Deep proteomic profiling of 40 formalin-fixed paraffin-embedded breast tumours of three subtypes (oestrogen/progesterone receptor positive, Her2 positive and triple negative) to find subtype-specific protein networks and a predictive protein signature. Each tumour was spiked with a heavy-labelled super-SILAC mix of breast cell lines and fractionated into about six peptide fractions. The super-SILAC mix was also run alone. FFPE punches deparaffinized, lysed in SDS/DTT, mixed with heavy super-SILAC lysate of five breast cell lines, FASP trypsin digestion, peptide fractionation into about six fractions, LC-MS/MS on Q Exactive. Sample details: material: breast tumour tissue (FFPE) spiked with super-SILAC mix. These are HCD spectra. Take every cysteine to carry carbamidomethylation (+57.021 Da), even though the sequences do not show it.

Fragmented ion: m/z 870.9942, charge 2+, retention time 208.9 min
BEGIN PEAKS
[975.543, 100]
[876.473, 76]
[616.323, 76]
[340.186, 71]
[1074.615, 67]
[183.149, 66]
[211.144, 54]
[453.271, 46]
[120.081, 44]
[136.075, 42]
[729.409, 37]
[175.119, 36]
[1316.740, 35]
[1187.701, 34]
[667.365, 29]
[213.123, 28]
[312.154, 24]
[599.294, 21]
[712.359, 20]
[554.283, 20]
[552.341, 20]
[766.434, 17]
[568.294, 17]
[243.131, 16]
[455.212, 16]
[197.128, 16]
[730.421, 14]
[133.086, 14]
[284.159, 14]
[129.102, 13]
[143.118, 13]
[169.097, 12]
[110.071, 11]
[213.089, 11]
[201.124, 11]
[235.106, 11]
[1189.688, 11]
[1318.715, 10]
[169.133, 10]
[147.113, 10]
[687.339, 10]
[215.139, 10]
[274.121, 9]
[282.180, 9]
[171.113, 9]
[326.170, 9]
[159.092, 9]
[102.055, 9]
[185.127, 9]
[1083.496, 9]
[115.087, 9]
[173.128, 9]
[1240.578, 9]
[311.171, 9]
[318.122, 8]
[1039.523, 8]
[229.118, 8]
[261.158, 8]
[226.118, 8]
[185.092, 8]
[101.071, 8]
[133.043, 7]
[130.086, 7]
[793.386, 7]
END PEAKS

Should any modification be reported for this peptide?
None.

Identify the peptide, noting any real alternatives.
VDPIELVVFLPALCR (confidence 99%)

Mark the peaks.
175.119 y1, 616.323 y5, 729.409 y6, 876.473 y7, 975.543 y8, 1074.615 y9, 1187.701 y10, 1316.740 y11, 312.154 b3, 554.283 b5, 667.365 b6, 766.434 b7, 318.122 y2-NH3, 599.294 y5-NH3, 284.159 a3, 169.097 internal PA, 183.149 internal PI-CO, 185.092 internal DP-CO, 185.127 internal AL, 211.144 internal PI, 213.089 internal DP, 261.158 internal FL, 274.121 internal LC, 282.180 internal LPA, 326.170 internal DPI, 340.186 internal PIE, 453.271 internal PIEL, 455.212 internal DPIE, 552.341 internal PIELV, 102.055 Imm-E, 120.081 Imm-F, 133.043 Imm-C(cam)